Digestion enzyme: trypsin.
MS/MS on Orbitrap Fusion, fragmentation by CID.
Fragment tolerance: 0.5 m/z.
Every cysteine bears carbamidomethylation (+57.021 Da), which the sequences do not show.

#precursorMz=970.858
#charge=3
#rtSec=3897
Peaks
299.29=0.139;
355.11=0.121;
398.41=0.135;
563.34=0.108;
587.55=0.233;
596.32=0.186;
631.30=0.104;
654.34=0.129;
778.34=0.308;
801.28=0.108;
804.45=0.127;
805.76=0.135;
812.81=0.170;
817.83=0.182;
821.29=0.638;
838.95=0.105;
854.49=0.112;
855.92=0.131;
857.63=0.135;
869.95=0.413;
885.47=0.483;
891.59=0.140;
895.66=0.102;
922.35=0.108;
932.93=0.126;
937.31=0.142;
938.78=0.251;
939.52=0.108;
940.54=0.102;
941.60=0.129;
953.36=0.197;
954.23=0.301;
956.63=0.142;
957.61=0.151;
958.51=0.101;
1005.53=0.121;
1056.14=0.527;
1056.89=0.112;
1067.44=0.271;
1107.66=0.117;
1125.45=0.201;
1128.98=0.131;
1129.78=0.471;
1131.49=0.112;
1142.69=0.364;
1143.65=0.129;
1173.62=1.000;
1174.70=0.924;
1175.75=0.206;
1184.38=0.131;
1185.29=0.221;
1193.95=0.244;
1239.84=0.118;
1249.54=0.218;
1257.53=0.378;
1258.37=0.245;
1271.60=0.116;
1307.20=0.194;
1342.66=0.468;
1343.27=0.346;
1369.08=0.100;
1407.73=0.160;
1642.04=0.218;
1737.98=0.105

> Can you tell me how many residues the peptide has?
Its length is 26 residues.

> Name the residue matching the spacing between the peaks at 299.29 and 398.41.
The gap comes to 99.12. The residue that fits is valine (V), residue mass 99.07.

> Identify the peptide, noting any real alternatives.
VQAVQQFGGNIKPEQLPANLFQEQAR (0.99)

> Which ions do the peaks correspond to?
1173.62 → y10
1174.70 → y10 iso1
821.29 → y14(2+)
885.47 → y15(2+)
1342.66 → y24(2+)
869.95 → b16(2+)
1257.53 → y22(2+)
1142.69 → b11
778.34 → y6
1067.44 → b20(2+)
587.55 → y10(2+)
953.36 → b18(2+)
891.59 → y7
299.29 → b3
398.41 → b4
1128.98 → y20(2+)
1184.38 → y21-H2O(2+)
654.34 → b6
941.60 → y16(2+)
1143.65 → b11 iso1
1005.53 → y8
801.28 → b7
1737.98 → b16
631.30 → y5
1369.08 → b25(2+)

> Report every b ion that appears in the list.
b3, b4, b6, b7, b11, b16, b18, b20 and b25.

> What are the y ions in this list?
y5, y6, y7, y8, y10, y14, y15, y16, y20, y22 and y24.